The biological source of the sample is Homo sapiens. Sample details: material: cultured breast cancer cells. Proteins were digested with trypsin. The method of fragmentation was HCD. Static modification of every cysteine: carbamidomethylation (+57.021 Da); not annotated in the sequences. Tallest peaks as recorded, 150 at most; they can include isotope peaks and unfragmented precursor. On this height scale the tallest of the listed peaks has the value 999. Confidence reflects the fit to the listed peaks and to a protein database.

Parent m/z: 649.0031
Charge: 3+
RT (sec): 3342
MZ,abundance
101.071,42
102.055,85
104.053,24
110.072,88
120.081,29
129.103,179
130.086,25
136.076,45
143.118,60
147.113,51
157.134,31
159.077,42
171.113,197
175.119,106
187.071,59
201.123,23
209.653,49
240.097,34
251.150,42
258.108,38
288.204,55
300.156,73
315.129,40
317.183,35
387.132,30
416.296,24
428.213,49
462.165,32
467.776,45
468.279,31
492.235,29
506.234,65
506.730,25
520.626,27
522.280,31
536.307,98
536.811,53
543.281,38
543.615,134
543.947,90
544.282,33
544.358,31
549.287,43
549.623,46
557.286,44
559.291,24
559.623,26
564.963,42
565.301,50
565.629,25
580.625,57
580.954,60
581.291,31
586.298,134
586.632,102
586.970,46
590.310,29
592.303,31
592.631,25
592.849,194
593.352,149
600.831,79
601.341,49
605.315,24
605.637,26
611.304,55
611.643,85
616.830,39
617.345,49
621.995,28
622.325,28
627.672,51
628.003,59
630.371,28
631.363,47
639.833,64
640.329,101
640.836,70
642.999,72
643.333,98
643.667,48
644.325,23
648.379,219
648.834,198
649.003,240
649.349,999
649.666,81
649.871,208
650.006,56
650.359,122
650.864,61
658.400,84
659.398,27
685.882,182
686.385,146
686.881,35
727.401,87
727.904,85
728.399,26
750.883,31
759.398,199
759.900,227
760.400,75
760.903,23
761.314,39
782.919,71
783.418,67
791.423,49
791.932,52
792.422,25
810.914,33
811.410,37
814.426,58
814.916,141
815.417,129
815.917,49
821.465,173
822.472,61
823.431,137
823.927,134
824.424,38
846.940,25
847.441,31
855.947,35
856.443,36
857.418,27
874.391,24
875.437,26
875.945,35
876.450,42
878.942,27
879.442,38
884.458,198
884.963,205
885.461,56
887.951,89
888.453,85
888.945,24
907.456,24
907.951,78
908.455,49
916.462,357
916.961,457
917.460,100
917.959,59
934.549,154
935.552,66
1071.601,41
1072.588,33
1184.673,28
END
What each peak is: y1 +R (175.119) | y2 +L (288.204) | y3 +K (416.296) | y4 +Q (544.358) | y5 +N (658.400) | y6 +Y (821.465) | y7 +L (934.549) | y7++ (467.776) | y8 +H (1071.601) | y8++ (536.307) | y9++ +L (592.849) | y11++ +AD (685.882) | y12++ +M(ox) (759.398) | y13++ +Q (823.431) | y13+++ (549.287) | y14++ +E (887.951) | y14+++ (592.303) | y15++ +G (916.462) | b2 +LG (171.113) | b3 +E (300.156) | b4 +Q (428.213) | b7 +M(ox)AD (761.314) | b8 +L (874.391) | b9++ +H (506.234) | y12-CH4SO++ (727.401) | y12-NH3++ (750.883) | y13-H2O++ (814.426) | y13-NH3++ (814.916) | y14-CH4SO++ (855.947) | y14-H2O++ (878.942) | y14-NH3++ (879.442) | y15-CH4SO++ (884.458) | y15-H2O++ (907.456) | y15-NH3++ (907.951) | a2 (143.118) | precursor-CH4SO+++ (627.672) | precursor-H2O+++ (642.999) | precursor-NH3+++ (643.333) | precursor+++ (649.003) | int(GE-CO) (159.077) | int(GE) (187.071) | int(EQ-H2O) (240.097) | int(LH) (251.150) | int(EQ) (258.108) | int(GEQ) (315.129) | int(GEQM(ox)) (462.165) | imm(Q) (101.071) | imm(E) (102.055) | imm(M) (104.053) | imm(H) (110.072) | imm(Y) (136.076) | y7++ 13C (468.279) | y8++ 13C (536.811) | y13+++ 13C (549.623) | y14+++ 13C (592.631) | y9++ 13C (593.352) | precursor-CH4SO+++ 13C (628.003) | precursor-NH3+++ 13C (643.667) | y5 13C (659.398) | y11++ 13C (686.385) | y11++ 13C2 (686.881) | y12-CH4SO++ 13C (727.904) | y12++ 13C (759.900) | y12++ 13C2 (760.400) | y12++ 13C3 (760.903) | y13-NH3++ 13C (815.417) | y13-NH3++ 13C2 (815.917) | y6 13C (822.472) | y13++ 13C (823.927) | y13++ 13C2 (824.424) | y14-CH4SO++ 13C (856.443) | y15-CH4SO++ 13C (884.963) | y15-CH4SO++ 13C2 (885.461) | y14++ 13C (888.453) | y15-NH3++ 13C (908.455) | y15++ 13C (916.961) | y15++ 13C2 (917.460) | y15++ 13C3 (917.959) | y7 13C (935.552)
Sequences that fit:
1) LGEQM(ox)ADLHLYNQKLR (prob. 99%)
Modifications: oxidation on M5; Elemental formula: C84H137N25O26S; Theoretical neutral mass: 1943.9887 Da; Precursor mass error: -0.6 ppm; Bonds covered: 14 of 15; Species: Homo sapiens